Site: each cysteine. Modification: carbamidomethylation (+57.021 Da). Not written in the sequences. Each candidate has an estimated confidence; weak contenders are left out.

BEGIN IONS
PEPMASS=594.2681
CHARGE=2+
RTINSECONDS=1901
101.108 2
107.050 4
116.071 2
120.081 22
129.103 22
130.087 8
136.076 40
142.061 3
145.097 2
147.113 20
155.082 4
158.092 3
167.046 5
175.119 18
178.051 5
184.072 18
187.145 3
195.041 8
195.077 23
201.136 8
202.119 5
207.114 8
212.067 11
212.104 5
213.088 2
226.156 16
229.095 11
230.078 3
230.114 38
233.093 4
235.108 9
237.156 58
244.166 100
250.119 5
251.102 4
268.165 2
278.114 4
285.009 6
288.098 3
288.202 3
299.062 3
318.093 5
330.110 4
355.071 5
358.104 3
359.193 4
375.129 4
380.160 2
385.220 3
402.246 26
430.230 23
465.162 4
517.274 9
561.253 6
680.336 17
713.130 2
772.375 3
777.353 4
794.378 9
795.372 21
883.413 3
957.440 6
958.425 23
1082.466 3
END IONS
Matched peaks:
101.108 immonium K
120.081 immonium F
129.103 y1-H2O
130.087 y1-NH3
136.076 immonium Y
147.113 y1
202.119 a2
212.104 b2-H2O
213.088 b2-NH3
226.156 y2-H2O
230.114 b2
244.166 y2
318.093 int(SDD)
359.193 y3
465.162 int(FSDD)
561.253 y5
958.425 y8
Sequence: TQYSFSDDPK
P(correct): 99%
PTMs: none | Molecular formula: C52H74N12O20 | Calculated mass: 1186.5142 Da | Mass error: +6.2 ppm | Share of listed intensity explained: 45% | Precursor neutral mass: 1186.522 Da
Probable second peptide in the scan: NNYNYDNLR (2+, m/z 593.27): y1 175.119, b2 229.095, y2 288.202, y3 402.246, y4 517.274, y5 680.336, y6 794.378, y7 957.440

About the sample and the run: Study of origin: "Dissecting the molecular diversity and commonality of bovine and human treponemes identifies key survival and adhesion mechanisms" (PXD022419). The sample: material: cell pellet. Digestion of the proteins employed trypsin. Instrument for these spectra: Q Exactive.